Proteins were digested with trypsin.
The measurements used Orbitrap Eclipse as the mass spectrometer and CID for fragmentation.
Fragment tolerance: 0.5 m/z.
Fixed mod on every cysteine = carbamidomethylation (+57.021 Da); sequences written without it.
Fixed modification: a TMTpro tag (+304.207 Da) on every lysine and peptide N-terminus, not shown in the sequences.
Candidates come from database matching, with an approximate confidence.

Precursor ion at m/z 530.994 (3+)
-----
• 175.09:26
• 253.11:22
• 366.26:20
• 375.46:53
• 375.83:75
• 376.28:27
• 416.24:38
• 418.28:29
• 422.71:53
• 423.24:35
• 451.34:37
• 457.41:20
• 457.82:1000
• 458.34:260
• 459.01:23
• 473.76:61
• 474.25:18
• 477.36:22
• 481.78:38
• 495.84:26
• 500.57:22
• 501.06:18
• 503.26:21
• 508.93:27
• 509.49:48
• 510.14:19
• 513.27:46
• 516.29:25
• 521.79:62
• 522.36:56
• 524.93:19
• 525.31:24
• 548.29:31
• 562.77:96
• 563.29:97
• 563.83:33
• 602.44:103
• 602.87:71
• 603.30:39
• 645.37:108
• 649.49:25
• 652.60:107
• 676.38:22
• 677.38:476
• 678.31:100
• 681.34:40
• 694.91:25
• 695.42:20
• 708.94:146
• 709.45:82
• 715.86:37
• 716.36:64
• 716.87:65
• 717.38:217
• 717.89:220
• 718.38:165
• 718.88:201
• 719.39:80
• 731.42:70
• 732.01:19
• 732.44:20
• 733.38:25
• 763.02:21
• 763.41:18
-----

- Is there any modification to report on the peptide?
  No, none.

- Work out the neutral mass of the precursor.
  1589.960 Da [(m/z − 1.00728) × 3].

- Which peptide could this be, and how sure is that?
  TAAEIRPLFLR, 99%

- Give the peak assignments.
  175.09 [y1]; 457.82 [y7²⁺]; 477.36 [b2]; 645.37 [y5]; 652.60 [b9²⁺]; 677.38 [b4]; 678.31 [b4 iso1]; 708.94 [b10²⁺]

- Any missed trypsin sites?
  No missed sites.

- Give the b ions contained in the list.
  b2, b4, b9 and b10.

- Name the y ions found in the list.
  y1, y5 and y7.

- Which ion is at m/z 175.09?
  At m/z 175.09 the ion is y1, which denotes the last residue (R), charge 1+.